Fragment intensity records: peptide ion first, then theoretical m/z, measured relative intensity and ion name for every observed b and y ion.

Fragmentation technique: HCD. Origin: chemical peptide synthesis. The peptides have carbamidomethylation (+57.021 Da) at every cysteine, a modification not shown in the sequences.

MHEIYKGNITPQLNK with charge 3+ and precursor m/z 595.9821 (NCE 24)
	147.1128,40 <y1+>
	261.1557,54 <y2+>
	269.1067,508 <b2+>
	300.1792,37 <y5++>
	350.7030,25 <y6++>
	374.2398,24 <y3+>
	398.1493,137 <b3+>
	430.2102,7 <b7++>
	487.2317,42 <b8++>
	511.2333,57 <b4+>
	543.7737,68 <b9++>
	556.8248,43 <y10++>
	594.2975,146 <b10++>
	599.3511,331 <y5+>
	638.3564,105 <y11++>
	674.2966,61 <b5+>
	694.8984,187 <y12++>
	700.3988,178 <y6+>
	706.8532,73 <b12++>
	759.4197,999 <y13++>
	763.3952,79 <b13++>
	802.3916,14 <b6+>
	813.4828,40 <y7+>
	820.4167,48 <b14++>
	827.9492,182 <y14++>
	927.5258,11 <y8+>
	984.5472,74 <y9+>
	1086.5400,9 <b9+>
	1187.5878,35 <b10+>

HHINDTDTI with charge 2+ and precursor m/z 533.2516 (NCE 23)
	132.1019,194 <y1+>
	233.1496,384 <y2+>
	275.1251,74 <b2+>
	309.1432,14 <b5++>
	348.1765,32 <y3+>
	359.6670,53 <b6++>
	388.2092,59 <b3+>
	417.1805,361 <b7++>
	449.2242,15 <y4+>
	467.7043,999 <b8++>
	502.2521,51 <b4+>
	564.2512,9 <y5+>
	617.2791,88 <b5+>
	678.2941,11 <y6+>
	718.3267,97 <b6+>
	833.3536,596 <b7+>
	934.4013,333 <b8+>

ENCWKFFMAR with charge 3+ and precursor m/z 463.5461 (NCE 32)
	175.1190,330 <y1+>
	189.1019,16 <y3++>
	244.0928,25 <b2+>
	246.1561,373 <y2+>
	262.6361,31 <y4++>
	336.1703,14 <y5++>
	377.1966,999 <y3+>
	400.2178,154 <y6++>
	404.1234,37 <b3+>
	493.2575,62 <y7++>
	524.2650,914 <y4+>
	573.2728,157 <y8++>
	630.2943,38 <y9++>
	671.3334,864 <y5+>
	799.4283,248 <y6+>
	865.3661,9 <b6+>
	985.5076,46 <y7+>

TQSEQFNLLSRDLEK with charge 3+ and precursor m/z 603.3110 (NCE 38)
	147.1128,567 <y1+>
	230.1135,829 <b2+>
	276.1554,213 <y2+>
	317.1456,122 <b3+>
	374.2034,22 <y6++>
	389.2395,209 <y3+>
	430.7455,37 <y7++>
	487.2875,86 <y8++>
	504.2664,47 <y4+>
	544.3090,111 <y9++>
	617.8431,124 <y10++>
	660.3675,118 <y5+>
	681.8724,91 <y11++>
	746.3937,38 <y12++>
	747.3995,834 <y6+>
	789.9097,161 <y13++>
	860.4836,999 <y7+>
	973.5677,483 <y8+>
	1087.6106,786 <y9+>
	1234.6790,539 <y10+>
	1362.7375,81 <y11+>

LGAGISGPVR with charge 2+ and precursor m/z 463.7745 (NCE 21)
	171.1128,209 <b2+>
	175.1190,32 <y1+>
	242.1499,148 <b3+>
	274.1874,2 <y2+>
	299.1714,228 <b4+>
	314.6925,22 <y6++>
	343.2032,8 <y7++>
	371.2401,44 <y3+>
	378.7218,126 <y8++>
	407.2325,42 <y9++>
	412.2554,257 <b5+>
	428.2616,271 <y4+>
	499.2875,49 <b6+>
	515.2936,999 <y5+>
	556.3090,9 <b7+>
	628.3777,116 <y6+>
	685.3992,276 <y7+>
	752.4301,13 <b9+>
	756.4363,146 <y8+>
	813.4577,216 <y9+>

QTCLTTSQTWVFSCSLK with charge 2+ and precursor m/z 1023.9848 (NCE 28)
	147.1128,44 <y1+>
	230.1135,193 <b2+>
	347.2289,71 <y3+>
	390.1442,337 <b3+>
	503.2282,197 <b4+>
	507.2596,181 <y4+>
	594.2916,579 <y5+>
	604.2759,124 <b5+>
	741.3600,999 <y6+>
	840.4284,545 <y7+>
	1026.5077,559 <y8+>
	1127.5554,701 <y9+>
	1255.6140,391 <y10+>
	1342.6460,627 <y11+>
	1443.6937,706 <y12+>
	1544.7413,629 <y13+>
	1657.8254,176 <y14+>
	1817.8561,50 <y15+>